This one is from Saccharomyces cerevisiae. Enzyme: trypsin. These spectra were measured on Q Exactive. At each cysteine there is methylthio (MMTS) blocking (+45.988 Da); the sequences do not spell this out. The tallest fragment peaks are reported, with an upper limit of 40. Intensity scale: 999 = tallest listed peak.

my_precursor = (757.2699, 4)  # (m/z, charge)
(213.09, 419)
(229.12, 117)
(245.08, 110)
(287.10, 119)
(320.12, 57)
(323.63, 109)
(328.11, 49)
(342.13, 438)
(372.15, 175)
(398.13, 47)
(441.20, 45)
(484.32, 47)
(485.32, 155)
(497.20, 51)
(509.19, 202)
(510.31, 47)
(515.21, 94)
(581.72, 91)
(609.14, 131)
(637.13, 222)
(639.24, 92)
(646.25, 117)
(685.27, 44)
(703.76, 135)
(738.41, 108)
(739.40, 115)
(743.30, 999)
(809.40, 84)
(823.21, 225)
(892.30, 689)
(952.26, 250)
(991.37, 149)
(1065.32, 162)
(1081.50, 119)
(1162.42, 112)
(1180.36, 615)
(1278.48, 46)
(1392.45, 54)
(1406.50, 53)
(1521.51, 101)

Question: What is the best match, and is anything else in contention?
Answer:
1) CSNCHWELDPDEVEDGNVCPHCNAR | 0.99

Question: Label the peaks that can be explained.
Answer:
213.09 internal DP
229.12 internal LD
245.08 internal DE
287.10 internal DGN
323.63 y5 2+
328.11 internal DPD
342.13 internal PDE
372.15 y6 2+
441.20 internal LDPD
509.19 y4
581.72 y10 2+
609.14 a5
637.13 b5
639.24 y11 2+
646.25 y5
703.76 y12 2+
743.30 y6
823.21 b6
892.30 y7
952.26 b7
991.37 y8
1162.42 y10
1180.36 b9
1392.45 b11
1406.50 y12

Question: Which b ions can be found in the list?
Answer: b5, b6, b7, b9 and b11.

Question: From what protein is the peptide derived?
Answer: RING finger protein PSH1 (PSH1, Q12161), residues 150 to 174.